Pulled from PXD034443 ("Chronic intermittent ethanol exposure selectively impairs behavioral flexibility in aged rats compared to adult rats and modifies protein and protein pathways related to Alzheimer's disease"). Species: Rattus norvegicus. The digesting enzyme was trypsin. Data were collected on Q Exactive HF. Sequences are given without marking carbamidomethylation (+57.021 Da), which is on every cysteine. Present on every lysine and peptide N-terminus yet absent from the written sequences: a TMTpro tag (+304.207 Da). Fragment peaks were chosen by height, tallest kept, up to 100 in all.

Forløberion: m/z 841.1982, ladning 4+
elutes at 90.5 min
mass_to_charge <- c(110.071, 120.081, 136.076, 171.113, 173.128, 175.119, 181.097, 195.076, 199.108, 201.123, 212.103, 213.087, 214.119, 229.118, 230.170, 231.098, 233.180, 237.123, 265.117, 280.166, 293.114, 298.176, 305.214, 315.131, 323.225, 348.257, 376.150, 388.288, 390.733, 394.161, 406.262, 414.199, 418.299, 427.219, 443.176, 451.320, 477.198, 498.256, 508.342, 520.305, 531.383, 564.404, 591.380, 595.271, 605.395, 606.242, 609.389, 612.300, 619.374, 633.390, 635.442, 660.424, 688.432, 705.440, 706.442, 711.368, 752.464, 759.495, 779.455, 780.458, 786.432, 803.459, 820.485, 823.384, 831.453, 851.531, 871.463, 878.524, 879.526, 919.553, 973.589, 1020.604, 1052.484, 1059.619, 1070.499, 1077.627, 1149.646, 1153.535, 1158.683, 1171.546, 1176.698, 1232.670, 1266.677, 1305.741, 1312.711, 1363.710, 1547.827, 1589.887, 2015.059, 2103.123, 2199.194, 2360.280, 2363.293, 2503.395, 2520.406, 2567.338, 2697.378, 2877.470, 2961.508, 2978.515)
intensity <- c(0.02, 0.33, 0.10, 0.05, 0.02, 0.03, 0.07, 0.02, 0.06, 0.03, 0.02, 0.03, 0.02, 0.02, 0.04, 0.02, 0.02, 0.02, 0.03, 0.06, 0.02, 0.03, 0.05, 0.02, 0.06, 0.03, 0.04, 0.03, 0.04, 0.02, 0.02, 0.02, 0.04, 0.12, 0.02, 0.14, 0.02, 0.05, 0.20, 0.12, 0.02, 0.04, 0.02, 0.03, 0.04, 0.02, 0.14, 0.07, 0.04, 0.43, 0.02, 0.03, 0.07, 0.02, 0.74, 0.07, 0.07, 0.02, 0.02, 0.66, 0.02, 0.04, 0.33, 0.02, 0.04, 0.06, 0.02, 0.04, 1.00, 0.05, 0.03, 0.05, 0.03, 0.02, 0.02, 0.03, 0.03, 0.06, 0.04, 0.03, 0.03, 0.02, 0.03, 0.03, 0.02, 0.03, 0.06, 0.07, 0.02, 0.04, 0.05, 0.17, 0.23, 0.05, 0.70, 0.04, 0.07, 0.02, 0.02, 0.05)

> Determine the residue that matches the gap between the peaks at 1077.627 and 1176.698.
Observed difference: 99.071. Matching residue: valine (V). Residue mass: 99.068.

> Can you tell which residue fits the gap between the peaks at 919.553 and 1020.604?
The gap is 101.051, which matches threonine (T), residue mass 101.048.

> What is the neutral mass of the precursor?
Using (m/z − 1.00728) × 4, the mass is 3360.764 Da.

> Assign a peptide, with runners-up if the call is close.
1. TNLFVPTVEANVETETYETVNPTGK - confident, 99%

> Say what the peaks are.
120.08 = F immonium, 136.08 = Y immonium, 171.11 = PT-CO internal, 173.13 = TV-CO internal, 181.10 = PT-H2O internal, 199.11 = PT internal, 201.12 = TV internal, 212.10 = NP internal, 213.09 = ET-H2O internal, 214.12 = NV internal, 229.12 = VE internal, 231.10 = ET internal, 237.12 = TY-CO internal, 265.12 = TY internal, 280.17 = VPT-H2O internal, 293.11 = YE internal, 298.18 = VPT internal, 305.21 = tag ion, 315.13 = EAN internal, 376.15 = ETY-H2O internal, 394.16 = ETY internal, 406.26 = b1, 414.20 = VEAN internal, 427.22 = PTVE internal, 451.32 = y1, 498.26 = PTVEA internal, 508.34 = y2, 520.31 = b2, 591.38 = y3-H2O, 605.40 = a3, 609.39 = y3, 612.30 = PTVEAN internal, 633.39 = b3, 688.43 = y4-H2O, 706.44 = y4, 752.46 = a4, 780.46 = b4, 803.46 = y5-NH3, 820.49 = y5, 851.53 = a5, 879.53 = b5, 919.55 = y6, 1020.60 = y7, 1059.62 = b7-H2O, 1077.63 = b7, 1149.65 = y8, 1158.68 = b8-H2O, 1176.70 = b8, 1305.74 = b9, 1312.71 = y9, 1589.89 = b12